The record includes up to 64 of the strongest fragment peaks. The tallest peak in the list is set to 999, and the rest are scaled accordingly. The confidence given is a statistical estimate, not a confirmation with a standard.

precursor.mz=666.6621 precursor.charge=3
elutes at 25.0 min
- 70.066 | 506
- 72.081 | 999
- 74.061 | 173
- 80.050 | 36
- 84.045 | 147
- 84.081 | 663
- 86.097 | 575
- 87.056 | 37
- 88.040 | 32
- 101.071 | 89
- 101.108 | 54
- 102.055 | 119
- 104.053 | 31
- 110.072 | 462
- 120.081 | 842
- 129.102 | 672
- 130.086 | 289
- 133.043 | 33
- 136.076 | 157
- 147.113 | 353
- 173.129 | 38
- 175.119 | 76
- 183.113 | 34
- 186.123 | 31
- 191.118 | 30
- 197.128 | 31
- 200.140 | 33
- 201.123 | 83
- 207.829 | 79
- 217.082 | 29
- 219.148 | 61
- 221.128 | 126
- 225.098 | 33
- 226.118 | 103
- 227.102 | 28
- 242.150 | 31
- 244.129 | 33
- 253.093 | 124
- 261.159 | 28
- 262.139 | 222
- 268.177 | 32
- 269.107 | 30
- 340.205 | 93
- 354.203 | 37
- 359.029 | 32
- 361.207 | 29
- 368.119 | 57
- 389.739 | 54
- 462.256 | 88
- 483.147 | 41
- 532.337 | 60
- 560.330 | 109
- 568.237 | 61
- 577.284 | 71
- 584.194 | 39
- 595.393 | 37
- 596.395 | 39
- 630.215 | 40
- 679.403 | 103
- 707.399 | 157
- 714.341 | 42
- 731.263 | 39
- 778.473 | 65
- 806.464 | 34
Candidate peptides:
  KRGFAFVTFDDHDTVDK - 99%
Modified residues: none
Theoretical neutral mass: 1996.9643 Da
Explained intensity: 68%
Bond coverage: 9 of 16
Precursor neutral mass: 1996.964 Da
Residues whose order the peaks leave open: K1-A5, T8-D11
Annotation: imm(V) at 72.08, y1++ at 74.06, imm(K-NH3) at 84.08, imm(D) at 88.04, a1 at 101.11, imm(H) at 110.07, imm(F) at 120.08, y1-H2O at 129.10, y1-NH3 at 130.09, y1 at 147.11, int VT-CO at 173.13, int VT-H2O at 183.11, int VT at 201.12, int DT at 217.08, int DH-CO at 225.10, y2-H2O at 244.13, int DH at 253.09, y2 at 262.14, b2-NH3 at 268.18, b6++ at 354.20, y3 at 361.21, int DDH at 368.12, y4 at 462.26, int DDHD at 483.15, a5 at 532.34, b5 at 560.33, y5 at 577.28, a6 at 679.40, b6 at 707.40, y6 at 714.34, a7 at 778.47, b7 at 806.46

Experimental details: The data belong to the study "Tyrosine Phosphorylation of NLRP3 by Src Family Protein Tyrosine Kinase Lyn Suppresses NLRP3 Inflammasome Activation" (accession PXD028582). Taxon: Mus musculus. Suspension trapping (quartz filter over C18) digestion; Q Exactive HF, MS1 380-1700 m/z at 60,000 resolution, top-10 HCD at 30,000 resolution, 30 s dynamic exclusion; Byonic search. Protein cleavage by trypsin. Measurements were performed with Q Exactive HF as the instrument.